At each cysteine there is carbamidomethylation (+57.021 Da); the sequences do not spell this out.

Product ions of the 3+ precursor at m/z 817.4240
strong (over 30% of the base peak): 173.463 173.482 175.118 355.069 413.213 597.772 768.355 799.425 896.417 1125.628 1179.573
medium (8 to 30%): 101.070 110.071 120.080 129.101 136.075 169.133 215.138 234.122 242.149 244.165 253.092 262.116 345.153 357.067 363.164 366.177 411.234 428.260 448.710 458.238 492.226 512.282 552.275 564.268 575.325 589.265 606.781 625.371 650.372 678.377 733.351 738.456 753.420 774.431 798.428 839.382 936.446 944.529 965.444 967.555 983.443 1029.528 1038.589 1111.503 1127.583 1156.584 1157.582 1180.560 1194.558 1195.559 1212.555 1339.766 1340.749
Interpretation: HDLSVSEAGSQTISAQTIIVHEK
Confidence: almost certain
Alternative assignments: none
Calculated monoisotopic mass: 2449.2449 Da; Precursor mass error: +2.2 ppm; Explained intensity: 48%; Cleavages seen: 16 of 22; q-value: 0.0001; Precursor neutral mass: 2449.250 Da; Residues the ladder does not order: H1-D2, S4-V5, S6-E7, Q16-T17, H21-K23
Marked peaks: Imm-Q at 101.070, Imm-H at 110.071, y1-H2O at 129.101, int. TI at 215.138, b2 at 253.092, b3 at 366.177, y3 at 413.213, b9++ at 448.710, b10++ at 492.226, y4 at 512.282, b5 at 552.275, b12-H2O++ at 597.772, b12++ at 606.781, y5 at 625.371, b15-H2O++ at 733.351, y6 at 738.456, b7 at 768.355, b8 at 839.382, b9 at 896.417, b10-H2O at 965.444, y8 at 967.555, b10 at 983.443, y9 at 1038.589, b11 at 1111.503, y10 at 1125.628, b12-H2O at 1194.558, b12-H2O iso1 at 1195.559, b12 at 1212.555, y12 at 1339.766

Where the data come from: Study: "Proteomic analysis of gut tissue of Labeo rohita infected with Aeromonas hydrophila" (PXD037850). The origin of the sample is Labeo rohita. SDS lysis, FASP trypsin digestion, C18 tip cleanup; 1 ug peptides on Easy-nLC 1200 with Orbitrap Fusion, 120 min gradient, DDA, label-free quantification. The peptides come from proteins digested with trypsin. MS instrument: Orbitrap Fusion | fragmentation: HCD.